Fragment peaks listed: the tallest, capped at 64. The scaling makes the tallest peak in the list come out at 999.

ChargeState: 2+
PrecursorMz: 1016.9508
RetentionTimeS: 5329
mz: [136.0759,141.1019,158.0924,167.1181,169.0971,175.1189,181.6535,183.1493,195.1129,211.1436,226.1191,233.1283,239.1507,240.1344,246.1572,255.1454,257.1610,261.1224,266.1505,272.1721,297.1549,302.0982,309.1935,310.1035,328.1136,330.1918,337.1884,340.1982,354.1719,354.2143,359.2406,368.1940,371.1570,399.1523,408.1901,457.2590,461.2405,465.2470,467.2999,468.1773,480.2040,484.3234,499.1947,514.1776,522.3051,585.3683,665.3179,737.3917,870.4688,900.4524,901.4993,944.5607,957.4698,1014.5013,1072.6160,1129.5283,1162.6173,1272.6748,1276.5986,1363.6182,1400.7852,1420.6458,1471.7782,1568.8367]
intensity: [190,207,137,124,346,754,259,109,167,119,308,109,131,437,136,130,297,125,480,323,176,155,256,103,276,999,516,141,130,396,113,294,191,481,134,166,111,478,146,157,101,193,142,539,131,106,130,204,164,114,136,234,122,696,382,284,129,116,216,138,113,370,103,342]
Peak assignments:
y1: 175.1189
y10: 1014.5013
b5: 514.1776
b4: 399.1523
y14: 1420.6458
y11: 1129.5283
b3: 328.1136
y12: 1276.5986
y7: 737.3917
a4: 371.1570
immonium Y: 136.0759
int. DAD: 302.0982
y13: 1363.6182
y1-17: 158.0924
y2: 246.1572
y4: 522.3051
y9: 957.4698
y8: 900.4524
y3: 359.2406
b3-18: 310.1035
Rank 1: [Gln->pyro-Glu]-QTDADVGSFDGGYGSAYLAR (0.99)
Modifications: cyclisation to pyroglutamate on the N-terminus; Taxon: Mycobacterium tuberculosis; Residues whose order the peaks leave open: Q1-D3, G14-A16

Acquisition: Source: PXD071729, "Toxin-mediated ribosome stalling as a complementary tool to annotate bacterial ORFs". The biological source of the sample is Mycobacterium tuberculosis H37Rv. The digest was prepared with trypsin. Data were collected on Orbitrap Eclipse.